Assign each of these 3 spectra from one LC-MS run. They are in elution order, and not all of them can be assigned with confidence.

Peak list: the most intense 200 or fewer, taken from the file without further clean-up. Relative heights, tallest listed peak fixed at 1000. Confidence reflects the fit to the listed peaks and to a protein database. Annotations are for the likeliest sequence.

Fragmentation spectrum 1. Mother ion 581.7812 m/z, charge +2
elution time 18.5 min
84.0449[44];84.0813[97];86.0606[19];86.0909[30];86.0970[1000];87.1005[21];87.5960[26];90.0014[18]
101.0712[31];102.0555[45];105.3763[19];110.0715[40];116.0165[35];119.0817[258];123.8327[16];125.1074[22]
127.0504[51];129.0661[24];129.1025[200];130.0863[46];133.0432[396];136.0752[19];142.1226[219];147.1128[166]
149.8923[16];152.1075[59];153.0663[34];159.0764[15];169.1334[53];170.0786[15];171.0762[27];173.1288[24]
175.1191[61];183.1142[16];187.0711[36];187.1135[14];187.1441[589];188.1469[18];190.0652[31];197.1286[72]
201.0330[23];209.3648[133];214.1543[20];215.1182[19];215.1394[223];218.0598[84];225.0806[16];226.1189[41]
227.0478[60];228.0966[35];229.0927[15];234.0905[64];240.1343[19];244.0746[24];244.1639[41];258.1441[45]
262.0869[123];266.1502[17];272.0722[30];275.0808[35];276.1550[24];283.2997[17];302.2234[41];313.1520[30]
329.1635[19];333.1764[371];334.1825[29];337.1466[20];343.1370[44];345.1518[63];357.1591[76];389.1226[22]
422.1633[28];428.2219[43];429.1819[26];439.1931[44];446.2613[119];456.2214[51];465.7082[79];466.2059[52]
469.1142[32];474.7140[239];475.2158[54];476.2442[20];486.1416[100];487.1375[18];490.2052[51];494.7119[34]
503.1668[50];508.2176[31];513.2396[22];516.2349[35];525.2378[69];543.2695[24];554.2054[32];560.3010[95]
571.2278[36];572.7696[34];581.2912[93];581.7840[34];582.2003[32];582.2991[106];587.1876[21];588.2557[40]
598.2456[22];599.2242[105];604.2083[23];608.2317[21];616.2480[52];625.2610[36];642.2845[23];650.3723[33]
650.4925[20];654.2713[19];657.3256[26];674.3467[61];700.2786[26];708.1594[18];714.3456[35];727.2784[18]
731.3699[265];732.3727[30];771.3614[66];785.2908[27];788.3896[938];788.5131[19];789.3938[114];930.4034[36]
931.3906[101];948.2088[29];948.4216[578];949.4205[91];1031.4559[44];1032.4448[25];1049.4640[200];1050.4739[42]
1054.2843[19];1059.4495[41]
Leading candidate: no reliable match

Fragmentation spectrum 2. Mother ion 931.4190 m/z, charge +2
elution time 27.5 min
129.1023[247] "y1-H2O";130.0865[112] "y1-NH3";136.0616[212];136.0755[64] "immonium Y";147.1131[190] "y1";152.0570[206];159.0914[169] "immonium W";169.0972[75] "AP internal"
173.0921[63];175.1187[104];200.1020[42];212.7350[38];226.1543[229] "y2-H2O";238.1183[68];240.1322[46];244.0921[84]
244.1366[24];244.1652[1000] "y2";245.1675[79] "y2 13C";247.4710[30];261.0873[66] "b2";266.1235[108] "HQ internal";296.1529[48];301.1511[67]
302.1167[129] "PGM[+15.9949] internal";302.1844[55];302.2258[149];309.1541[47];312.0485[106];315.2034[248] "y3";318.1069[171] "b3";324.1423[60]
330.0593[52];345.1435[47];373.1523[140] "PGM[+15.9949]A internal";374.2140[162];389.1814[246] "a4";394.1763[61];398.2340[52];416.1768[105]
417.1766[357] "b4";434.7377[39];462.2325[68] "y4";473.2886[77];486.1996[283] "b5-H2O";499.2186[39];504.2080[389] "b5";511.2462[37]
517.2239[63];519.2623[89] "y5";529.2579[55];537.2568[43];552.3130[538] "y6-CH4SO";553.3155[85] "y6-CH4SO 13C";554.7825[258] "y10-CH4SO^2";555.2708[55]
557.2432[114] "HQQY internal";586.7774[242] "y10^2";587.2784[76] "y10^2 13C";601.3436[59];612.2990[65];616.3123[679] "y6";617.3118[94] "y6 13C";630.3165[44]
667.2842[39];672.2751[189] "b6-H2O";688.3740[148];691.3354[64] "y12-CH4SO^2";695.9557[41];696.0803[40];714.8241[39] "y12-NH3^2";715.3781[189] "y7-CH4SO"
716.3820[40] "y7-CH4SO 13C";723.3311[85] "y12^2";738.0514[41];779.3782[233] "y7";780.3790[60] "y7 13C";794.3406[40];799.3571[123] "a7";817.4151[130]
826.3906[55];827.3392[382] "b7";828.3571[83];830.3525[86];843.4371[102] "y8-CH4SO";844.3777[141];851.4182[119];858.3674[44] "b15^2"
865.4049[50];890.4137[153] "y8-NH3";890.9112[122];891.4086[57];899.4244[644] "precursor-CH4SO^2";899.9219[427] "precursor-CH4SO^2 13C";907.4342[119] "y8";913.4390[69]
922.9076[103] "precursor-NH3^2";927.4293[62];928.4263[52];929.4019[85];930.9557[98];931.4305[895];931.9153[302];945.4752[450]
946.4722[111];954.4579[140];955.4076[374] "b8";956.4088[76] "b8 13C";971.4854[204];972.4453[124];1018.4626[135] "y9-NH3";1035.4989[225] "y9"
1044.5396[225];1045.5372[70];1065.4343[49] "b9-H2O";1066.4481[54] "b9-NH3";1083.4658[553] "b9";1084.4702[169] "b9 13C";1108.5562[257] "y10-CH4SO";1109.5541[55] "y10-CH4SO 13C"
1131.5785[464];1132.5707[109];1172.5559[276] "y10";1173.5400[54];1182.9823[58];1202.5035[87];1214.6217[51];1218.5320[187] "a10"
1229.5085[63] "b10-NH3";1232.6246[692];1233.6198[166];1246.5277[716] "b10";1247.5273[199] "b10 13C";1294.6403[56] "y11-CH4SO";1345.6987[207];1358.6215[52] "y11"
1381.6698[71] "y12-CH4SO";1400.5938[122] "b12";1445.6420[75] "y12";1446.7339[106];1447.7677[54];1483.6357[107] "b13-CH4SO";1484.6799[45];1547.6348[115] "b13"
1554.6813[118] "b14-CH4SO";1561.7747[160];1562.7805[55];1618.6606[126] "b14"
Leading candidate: YN[-17.0265]GVSWHQQYPGM[+15.9949]APK, probability 65%; or other, probability 35%

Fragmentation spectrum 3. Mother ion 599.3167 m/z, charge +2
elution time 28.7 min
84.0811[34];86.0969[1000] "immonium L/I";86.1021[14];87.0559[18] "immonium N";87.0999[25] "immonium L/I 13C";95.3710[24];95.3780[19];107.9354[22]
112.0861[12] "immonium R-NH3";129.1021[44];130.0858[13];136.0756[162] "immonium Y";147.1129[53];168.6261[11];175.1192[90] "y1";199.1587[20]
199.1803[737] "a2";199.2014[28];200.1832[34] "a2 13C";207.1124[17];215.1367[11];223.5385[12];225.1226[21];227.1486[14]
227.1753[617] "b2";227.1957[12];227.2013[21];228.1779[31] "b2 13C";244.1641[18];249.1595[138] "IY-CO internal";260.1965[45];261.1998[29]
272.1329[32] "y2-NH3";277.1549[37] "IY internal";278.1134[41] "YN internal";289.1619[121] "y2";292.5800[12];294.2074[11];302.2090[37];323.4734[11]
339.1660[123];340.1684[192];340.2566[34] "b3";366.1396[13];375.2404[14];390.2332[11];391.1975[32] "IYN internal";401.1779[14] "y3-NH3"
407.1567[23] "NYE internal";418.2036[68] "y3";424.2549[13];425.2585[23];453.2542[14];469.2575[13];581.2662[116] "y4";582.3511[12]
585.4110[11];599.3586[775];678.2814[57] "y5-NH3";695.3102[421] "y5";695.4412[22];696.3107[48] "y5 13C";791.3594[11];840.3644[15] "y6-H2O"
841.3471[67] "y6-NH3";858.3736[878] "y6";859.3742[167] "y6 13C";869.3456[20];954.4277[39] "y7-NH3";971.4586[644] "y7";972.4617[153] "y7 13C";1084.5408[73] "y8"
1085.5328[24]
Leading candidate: LLIYNYENR, probability 75%; or other, probability 25%

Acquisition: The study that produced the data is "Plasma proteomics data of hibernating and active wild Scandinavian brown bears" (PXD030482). Derived from Ursus arctos arctos. EDTA plasma denatured with deoxycholate, reduced, alkylated, 50K MWCO filtration, permeate trypsin digested, StageTip desalted; nanoLC (C18, 60 min gradient) Q Exactive HF, data-dependent top-20 HCD, positive mode. Sample details: material: blood plasma (EDTA); extract: 50K MWCO filter permeate. Digest: trypsin. Mass spectrometer Q Exactive HF, fragmentation HCD.